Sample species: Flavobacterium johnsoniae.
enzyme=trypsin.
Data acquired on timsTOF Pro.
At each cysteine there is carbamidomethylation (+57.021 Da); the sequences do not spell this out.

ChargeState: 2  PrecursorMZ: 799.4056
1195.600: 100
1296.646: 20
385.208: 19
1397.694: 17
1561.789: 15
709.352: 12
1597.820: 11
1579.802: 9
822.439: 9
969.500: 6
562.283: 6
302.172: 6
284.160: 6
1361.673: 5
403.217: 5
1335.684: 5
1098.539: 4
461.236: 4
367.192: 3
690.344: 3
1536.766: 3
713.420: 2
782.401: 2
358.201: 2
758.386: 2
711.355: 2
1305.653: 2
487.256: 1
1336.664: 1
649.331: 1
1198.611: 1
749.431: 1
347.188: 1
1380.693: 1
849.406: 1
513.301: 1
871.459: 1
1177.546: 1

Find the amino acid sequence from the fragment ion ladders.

Precursor: m/z 799.4056; charge: 2+; neutral mass: 1596.797 Da.

With water plus a proton (19.018) as the starting point, the y ladder from the C-terminus reads:
y ion 347.188: +328.170 = a gap, not read here
y ion 461.236: +114.048 = N
y ion 562.283: +101.047 = T
y ion 709.352: +147.069 = F
y ion 822.439: +113.087 = L/I
y ion 969.500: +147.061 = F
y ion 1098.539: +129.039 = E
y ion 1195.600: +97.061 = P
y ion 1296.646: +101.046 = T
y ion 1397.694: +101.048 = T
MH+ minus the last y ion: 200.11 = a gap that fits L/I + S, or T + V (order open)

Start at 1.007 (a proton) and follow the b series from the N-terminus:
b ion 302.172: +301.165 = a gap, not read here
b ion 403.217: +101.045 = T

What the steps support is <gap 200.11>TTPEFLFTN<gap 328.170>; they leave the rest open. Any L could be I.

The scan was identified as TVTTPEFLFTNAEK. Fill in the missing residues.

TV weighs 200.116, for the gap of 200.11.
AEK weighs 328.175, for the gap of 328.170.
Total: 1596.804 Da calculated, 1596.797 Da from the precursor.

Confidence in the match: 99%
Annotated peaks: 347.188 -> y3, 461.236 -> y4, 562.283 -> y5, 709.352 -> y6, 822.439 -> y7, 969.500 -> y8, 1098.539 -> y9, 1195.600 -> y10, 1296.646 -> y11, 1397.694 -> y12, 302.172 -> b3, 403.217 -> b4, 690.344 -> y12-H2O(2+), 284.160 -> b3-H2O, 385.208 -> b4-H2O, 871.459 -> b8-H2O, 1305.653 -> b12-NH3, 1597.820 -> precursor, 487.256 -> PEFL internal